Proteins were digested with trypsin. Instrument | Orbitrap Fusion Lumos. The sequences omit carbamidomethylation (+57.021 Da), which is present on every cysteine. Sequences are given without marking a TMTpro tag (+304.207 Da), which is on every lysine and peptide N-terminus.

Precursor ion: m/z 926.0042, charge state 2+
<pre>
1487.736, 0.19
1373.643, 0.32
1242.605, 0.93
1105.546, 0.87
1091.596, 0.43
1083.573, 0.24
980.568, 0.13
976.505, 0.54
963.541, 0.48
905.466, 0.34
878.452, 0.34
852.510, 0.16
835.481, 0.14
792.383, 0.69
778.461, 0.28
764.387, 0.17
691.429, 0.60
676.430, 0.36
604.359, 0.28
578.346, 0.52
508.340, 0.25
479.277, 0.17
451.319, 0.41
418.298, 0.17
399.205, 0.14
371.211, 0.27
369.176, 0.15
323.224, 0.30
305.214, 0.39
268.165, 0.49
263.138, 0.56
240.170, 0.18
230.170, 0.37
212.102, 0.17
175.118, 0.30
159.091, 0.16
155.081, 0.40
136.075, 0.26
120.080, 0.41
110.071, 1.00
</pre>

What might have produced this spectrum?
{"SSVLSGQQPGLMVPF": "confident"}

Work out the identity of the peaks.
b4: 691.429
y2: 263.138
b3: 578.346
PGL internal: 268.165
b7: 963.541
b8: 1091.596
immonium F: 120.080
intact tag: 305.214
b5: 778.461
b2: 479.277
b6: 835.481
PGLM internal: 399.205